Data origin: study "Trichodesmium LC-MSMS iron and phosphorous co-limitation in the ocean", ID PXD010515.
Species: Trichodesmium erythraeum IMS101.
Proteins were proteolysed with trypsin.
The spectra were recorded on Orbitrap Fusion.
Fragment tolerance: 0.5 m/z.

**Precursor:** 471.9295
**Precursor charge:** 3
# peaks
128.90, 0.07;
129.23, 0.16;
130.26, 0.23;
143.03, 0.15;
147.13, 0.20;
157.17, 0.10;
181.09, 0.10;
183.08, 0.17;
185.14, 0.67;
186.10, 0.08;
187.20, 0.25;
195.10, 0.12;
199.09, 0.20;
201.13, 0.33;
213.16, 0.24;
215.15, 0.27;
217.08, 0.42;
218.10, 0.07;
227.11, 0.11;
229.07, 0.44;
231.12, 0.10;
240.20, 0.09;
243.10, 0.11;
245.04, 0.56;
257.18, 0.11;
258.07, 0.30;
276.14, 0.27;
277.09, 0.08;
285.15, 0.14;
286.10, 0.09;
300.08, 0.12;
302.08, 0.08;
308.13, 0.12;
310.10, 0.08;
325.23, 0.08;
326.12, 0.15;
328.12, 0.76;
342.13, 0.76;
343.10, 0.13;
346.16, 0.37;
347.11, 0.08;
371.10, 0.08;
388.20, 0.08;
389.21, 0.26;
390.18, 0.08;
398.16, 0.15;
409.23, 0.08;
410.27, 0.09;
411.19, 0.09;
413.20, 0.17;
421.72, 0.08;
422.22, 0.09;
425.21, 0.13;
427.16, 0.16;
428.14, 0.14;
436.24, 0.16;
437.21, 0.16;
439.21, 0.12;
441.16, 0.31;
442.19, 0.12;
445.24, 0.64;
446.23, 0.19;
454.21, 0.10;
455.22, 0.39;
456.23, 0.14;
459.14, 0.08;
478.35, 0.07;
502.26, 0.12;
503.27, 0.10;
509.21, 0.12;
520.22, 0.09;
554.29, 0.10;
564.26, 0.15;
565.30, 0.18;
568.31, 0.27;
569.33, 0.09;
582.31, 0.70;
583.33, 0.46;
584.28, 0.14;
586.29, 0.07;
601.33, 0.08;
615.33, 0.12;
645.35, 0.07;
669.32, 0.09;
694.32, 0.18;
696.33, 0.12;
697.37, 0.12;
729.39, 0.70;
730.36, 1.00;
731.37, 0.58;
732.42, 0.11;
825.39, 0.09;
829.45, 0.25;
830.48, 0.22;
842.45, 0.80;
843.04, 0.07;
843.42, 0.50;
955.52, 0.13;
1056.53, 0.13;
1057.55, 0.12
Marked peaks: 147.13 (y1), 388.20 (y3), 445.24 (y4), 582.31 (y5), 729.39 (y6), 842.45 (y7), 422.22 (y7++), 955.52 (y8), 478.35 (y8++), 1056.53 (y9), 229.07 (b2), 459.14 (b4), 257.18 (y2-H2O), 258.07 (y2-NH3), 564.26 (y5-H2O), 565.30 (y5-NH3), 441.16 (b4-H2O), 554.29 (b5-H2O), 201.13 (a2), 442.19 (b4-H2O isotope), 446.23 (y4 isotope)
Shortlist:
- IDETIIFHGLQK: 99%
Modifications: none
Monoisotopic mass: 1412.7664 Da
Precursor mass error: +0.2 ppm
Intensity explained: 28%
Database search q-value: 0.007
Protein match: Chaperone protein ClpB (clpB, Q118T1)